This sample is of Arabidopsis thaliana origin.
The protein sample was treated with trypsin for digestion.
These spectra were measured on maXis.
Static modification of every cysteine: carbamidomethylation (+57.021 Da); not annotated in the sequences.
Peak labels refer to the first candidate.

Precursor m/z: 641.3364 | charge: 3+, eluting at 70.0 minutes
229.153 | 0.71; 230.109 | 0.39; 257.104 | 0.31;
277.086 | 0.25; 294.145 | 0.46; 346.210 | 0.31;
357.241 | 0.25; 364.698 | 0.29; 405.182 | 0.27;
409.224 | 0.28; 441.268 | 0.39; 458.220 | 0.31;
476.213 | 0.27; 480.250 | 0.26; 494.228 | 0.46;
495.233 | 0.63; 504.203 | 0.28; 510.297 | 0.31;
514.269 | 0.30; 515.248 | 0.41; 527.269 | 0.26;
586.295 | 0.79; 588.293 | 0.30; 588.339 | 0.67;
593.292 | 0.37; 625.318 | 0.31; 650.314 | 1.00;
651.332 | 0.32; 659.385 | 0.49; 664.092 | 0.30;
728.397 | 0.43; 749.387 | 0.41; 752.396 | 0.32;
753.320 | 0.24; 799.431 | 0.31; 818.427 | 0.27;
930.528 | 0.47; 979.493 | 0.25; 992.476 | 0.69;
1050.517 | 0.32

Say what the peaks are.
294.15 [y2]; 494.23 [y4]; 593.29 [y5]; 650.31 [y6]; 749.39 [y7]; 992.48 [y9]; 441.27 [b4]; 588.34 [b5]; 659.39 [b6]; 930.53 [b9]; 405.18 [y3-H2O]; 476.21 [y4-H2O]; 728.40 [b7-H2O]; 799.43 [b8-H2O]; 277.09 [int. EM[Oxidation]]

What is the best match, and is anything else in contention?
VLDLFASALDQVGVAEM[Oxidation]K, 99%

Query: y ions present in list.
y2, y4, y5, y6, y7 and y9.

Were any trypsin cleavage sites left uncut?
It has none.